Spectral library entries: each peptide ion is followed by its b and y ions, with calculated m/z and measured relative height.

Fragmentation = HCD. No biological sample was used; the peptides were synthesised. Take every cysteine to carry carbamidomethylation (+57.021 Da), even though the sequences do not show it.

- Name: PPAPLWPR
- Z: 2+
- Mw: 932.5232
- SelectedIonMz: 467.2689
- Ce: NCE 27
# mz	norm. int.	annotation
175.119	20	y1
195.113	100	b2
266.150	190	b3
272.172	60	y2
334.698	739	y5(2+)
370.216	120	y6(2+)
418.742	769	y7(2+)
458.251	110	y3
476.287	20	b5
571.335	60	y4
662.366	60	b6
668.388	839	y5
739.425	360	y6
836.478	999	y7
$$$$

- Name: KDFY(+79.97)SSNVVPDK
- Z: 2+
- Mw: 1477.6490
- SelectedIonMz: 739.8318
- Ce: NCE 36
# mz	norm. int.	annotation
147.113	240	y1
244.129	90	b2
262.140	320	y2
359.193	999	y3
391.198	40	b3
458.261	90	y4
511.205	10	b8(2+)
634.227	50	b4
721.259	50	b5
808.291	40	b6
845.436	20	y8
922.334	160	b7
1021.403	170	b8
1120.471	80	b9
$$$$

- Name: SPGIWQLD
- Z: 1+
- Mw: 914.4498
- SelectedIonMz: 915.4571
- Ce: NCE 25
# mz	norm. int.	annotation
242.114	110	b3
355.198	350	b4
541.277	839	b5
561.267	669	y4
669.336	939	b6
782.420	999	b7
828.425	130	y7
$$$$

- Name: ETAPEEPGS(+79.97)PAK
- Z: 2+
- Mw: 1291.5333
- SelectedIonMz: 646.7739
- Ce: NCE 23
# mz	norm. int.	annotation
147.113	10	y1
231.098	50	b2
302.135	90	b3
315.203	40	y3
496.210	999	y9(2+)
528.230	10	b5
531.729	320	y10(2+)
539.223	10	y5
582.253	10	y11(2+)
636.275	480	y6
657.273	50	b6
765.318	100	y7
894.360	30	y8
991.413	509	y9
1062.450	80	y10
$$$$

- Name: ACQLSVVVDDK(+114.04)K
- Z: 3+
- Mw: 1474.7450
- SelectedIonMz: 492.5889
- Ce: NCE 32
# mz	norm. int.	annotation
147.113	130	y1
195.129	10	y2(2+)
232.075	160	b2
359.690	50	y5(2+)
360.134	240	b3
389.251	669	y2
409.224	30	y6(2+)
504.278	280	y3
560.250	140	b5
619.305	949	y4
659.318	130	b6
718.373	999	y5
758.387	50	b7
817.441	340	y6
916.510	40	y7
1003.542	80	y8
$$$$

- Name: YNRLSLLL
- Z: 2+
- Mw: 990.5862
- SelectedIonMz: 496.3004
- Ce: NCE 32
# mz	norm. int.	annotation
132.102	360	y1
245.186	190	y2
317.669	30	b5(2+)
374.211	30	b6(2+)
434.215	90	b3
547.299	40	b4
634.331	270	b5
747.415	999	b6
828.530	40	y7
860.499	450	b7
$$$$

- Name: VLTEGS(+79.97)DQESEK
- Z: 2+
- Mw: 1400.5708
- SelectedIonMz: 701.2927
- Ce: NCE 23
# mz	norm. int.	annotation
147.113	60	y1
213.160	480	b2
276.155	40	y2
314.207	170	b3
363.187	120	y3
443.250	80	b4
492.230	50	y4
500.271	40	b5
544.693	40	y9(2+)
595.216	999	y10(2+)
620.289	60	y5
735.316	40	y6
782.297	30	b7
902.314	70	y7
910.355	30	b8
959.335	300	y8
1039.398	40	b9
1088.378	150	y9
1189.426	719	y10
1255.473	30	b11
1302.510	30	y11
$$$$

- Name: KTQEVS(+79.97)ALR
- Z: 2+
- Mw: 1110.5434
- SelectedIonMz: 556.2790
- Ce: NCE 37
# mz	norm. int.	annotation
175.119	999	y1
230.150	333	b2
288.203	200	y2
358.208	67	b3
359.240	366	y3
487.251	67	b4
526.238	100	y4
586.320	67	b5
983.456	67	y8
$$$$

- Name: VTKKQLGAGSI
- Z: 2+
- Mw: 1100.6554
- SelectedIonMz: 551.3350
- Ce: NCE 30
# mz	norm. int.	annotation
132.102	666	y1
201.123	541	b2
219.134	513	y2
276.155	236	y3
404.214	153	y5
442.272	166	b9(2+)
451.277	624	y9(2+)
485.788	749	b10(2+)
501.801	999	y10(2+)
517.298	208	y6
585.372	139	b5
698.456	416	b6
826.515	305	b8
883.536	278	b9
901.547	416	y9
970.568	264	b10
1002.594	194	y10
$$$$

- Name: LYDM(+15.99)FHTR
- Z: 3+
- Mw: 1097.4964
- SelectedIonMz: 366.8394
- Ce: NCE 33
# mz	norm. int.	annotation
175.119	589	y1
207.116	260	y3(2+)
276.167	669	y2
280.651	150	y4(2+)
354.168	120	y5(2+)
392.182	20	b3
411.682	190	y6(2+)
412.176	70	b6(2+)
413.226	999	y3
493.213	40	y7(2+)
560.294	939	y4
707.329	120	y5
822.356	160	y6
823.344	70	b6
$$$$

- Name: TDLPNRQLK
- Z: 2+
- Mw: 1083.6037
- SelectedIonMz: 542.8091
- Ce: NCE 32
# mz	norm. int.	annotation
147.113	220	y1
217.082	440	b2
260.197	260	y2
330.166	80	b3
378.230	529	y6(2+)
413.214	30	b7(2+)
434.772	609	y7(2+)
492.285	60	y8(2+)
658.399	90	y5
697.363	20	b6
755.452	999	y6
825.421	110	b7
868.536	110	y7
938.505	80	b8
983.563	40	y8
$$$$

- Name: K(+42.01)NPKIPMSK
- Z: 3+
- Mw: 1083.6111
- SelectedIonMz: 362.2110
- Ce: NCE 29
# mz	norm. int.	annotation
147.113	290	y1
231.623	529	y4(2+)
234.145	709	y2
255.655	70	b4(2+)
285.156	390	b2
312.197	60	b5(2+)
360.724	20	b6(2+)
365.185	390	y3
382.208	40	b3
400.739	220	y7(2+)
457.760	20	y8(2+)
462.238	999	y4
510.303	80	b4
575.322	190	y5
623.388	80	b5
703.417	90	y6
800.470	30	y7
$$$$

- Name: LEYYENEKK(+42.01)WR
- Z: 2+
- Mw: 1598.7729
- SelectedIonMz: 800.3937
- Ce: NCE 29
# mz	norm. int.	annotation
175.119	110	y1
243.134	589	b2
361.198	170	y2
406.197	260	b3
451.746	50	y6(2+)
516.267	100	y7(2+)
531.304	220	y3
535.245	10	b8(2+)
569.261	40	b4
597.799	350	y8(2+)
659.399	230	y4
679.330	999	y9(2+)
698.303	30	b5
743.852	320	y10(2+)
788.441	140	y5
902.484	420	y6
941.389	30	b7
1031.527	500	y7
1194.590	430	y8
1239.589	40	b9
1357.654	290	y9
1425.668	10	b10
1486.696	20	y10
$$$$

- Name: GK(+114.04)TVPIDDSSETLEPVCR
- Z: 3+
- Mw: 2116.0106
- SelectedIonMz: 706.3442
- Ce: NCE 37
# mz	norm. int.	annotation
175.119	160	y1
266.139	90	y4(2+)
300.167	70	b2
335.150	110	y2
401.214	70	b3
434.218	90	y3
500.283	120	b4
531.271	999	y4
660.313	360	y5
710.420	30	b6
773.397	200	y6
874.445	190	y7
1003.488	70	y8
1090.520	60	y9
1177.552	20	y10
1407.606	30	y12
$$$$